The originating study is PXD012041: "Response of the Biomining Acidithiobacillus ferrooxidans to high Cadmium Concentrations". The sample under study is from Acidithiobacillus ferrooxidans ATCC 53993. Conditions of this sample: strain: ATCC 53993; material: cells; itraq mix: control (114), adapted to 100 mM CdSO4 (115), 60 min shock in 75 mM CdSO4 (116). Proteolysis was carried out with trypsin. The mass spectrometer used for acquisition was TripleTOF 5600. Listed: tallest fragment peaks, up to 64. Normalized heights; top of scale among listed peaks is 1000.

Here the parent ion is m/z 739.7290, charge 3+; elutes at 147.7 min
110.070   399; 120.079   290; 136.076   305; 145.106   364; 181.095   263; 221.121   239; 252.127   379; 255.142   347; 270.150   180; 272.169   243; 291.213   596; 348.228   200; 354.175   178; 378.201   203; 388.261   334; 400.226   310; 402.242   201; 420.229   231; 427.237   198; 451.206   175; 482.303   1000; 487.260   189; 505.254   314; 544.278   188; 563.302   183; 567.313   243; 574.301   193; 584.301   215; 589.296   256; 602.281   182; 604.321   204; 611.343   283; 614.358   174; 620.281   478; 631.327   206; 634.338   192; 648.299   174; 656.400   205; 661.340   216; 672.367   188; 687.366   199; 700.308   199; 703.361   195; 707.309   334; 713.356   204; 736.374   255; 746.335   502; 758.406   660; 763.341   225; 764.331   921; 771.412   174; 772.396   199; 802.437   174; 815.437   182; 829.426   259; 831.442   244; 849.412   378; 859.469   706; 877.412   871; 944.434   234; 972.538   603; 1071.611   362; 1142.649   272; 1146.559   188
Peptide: [iTRAQ4plex]-TMQDSGLPTAVLTFEPLPR (confidence 0.99)
PTMs: an iTRAQ 4-plex tag on the N-terminus; Formula: C96[13C]3H161N24[15N]O30S; Share of listed intensity explained: 43%; Backbone bonds with an ion: 13 of 18; Protein's organism: Acidithiobacillus ferrooxidans
Explained peaks:
| m/z | ion |
|---|---|
| 272.169 | y2 +PR |
| 482.303 | y4 +PL |
| 611.343 | y5 +E |
| 758.406 | y6 +F |
| 859.469 | y7 +T |
| 972.538 | y8 +L |
| 1071.611 | y9 +V |
| 1142.649 | y10 +A |
| 505.254 | b3 +[iTRAQ4plex]-TMQ |
| 620.281 | b4 +D |
| 707.309 | b5 +S |
| 764.331 | b6 +G |
| 877.412 | b7 +L |
| 1146.559 | b10 +PTA |
| 255.142 | y2-NH3 |
| 746.335 | b6-H2O |
| 120.079 | immonium F |